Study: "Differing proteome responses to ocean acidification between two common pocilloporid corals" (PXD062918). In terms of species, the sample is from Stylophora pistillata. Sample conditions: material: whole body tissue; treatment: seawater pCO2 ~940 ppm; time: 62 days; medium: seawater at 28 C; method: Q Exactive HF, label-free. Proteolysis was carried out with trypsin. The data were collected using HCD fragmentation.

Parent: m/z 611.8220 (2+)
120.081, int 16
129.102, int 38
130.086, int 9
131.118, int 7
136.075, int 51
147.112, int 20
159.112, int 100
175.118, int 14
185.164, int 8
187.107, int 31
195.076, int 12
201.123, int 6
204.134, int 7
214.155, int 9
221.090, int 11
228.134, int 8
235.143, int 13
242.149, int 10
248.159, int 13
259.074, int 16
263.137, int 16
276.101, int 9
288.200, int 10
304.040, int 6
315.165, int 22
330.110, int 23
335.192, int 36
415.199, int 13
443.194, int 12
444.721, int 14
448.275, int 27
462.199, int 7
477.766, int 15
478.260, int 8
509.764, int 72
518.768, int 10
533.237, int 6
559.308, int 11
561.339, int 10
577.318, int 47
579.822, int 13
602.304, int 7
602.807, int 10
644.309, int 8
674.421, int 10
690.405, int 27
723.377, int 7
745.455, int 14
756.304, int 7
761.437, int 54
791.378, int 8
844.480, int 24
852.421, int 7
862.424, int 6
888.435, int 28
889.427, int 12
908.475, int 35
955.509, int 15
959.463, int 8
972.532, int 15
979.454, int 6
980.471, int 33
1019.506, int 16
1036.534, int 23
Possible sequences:
1. SVQM(+15.99)AIEISTK, probability 0.99
PTMs: oxidation on M4; Mass error: +1.6 ppm; Intensity explained: 58%; Backbone bonds with an ion: 9 of 10; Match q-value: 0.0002; Protein match: Major vault protein (MVP, A0A2B4RNB2); Location: 643-653
What each peak is: 129.102 = y(1)-18, 130.086 = y(1)-17, 147.112 = y(1), 159.112 = a(2), 187.107 = b(2), 201.123 = int(IS), 228.134 = int(VQ), 248.159 = y(2), 276.101 = int(QM(+15.99)), 315.165 = b(3), 335.192 = y(3), 448.275 = y(4), 462.199 = b(4), 509.764 = y(9)-18^2, 518.768 = y(9)^2, 533.237 = b(5), 559.308 = y(5)-18, 577.318 = y(5), 579.822 = parent-64^2, 690.405 = y(6), 761.437 = y(7), 844.480 = y(8)-64, 908.475 = y(8), 972.532 = y(9)-64, 1019.506 = y(9)-17, 1036.534 = y(9)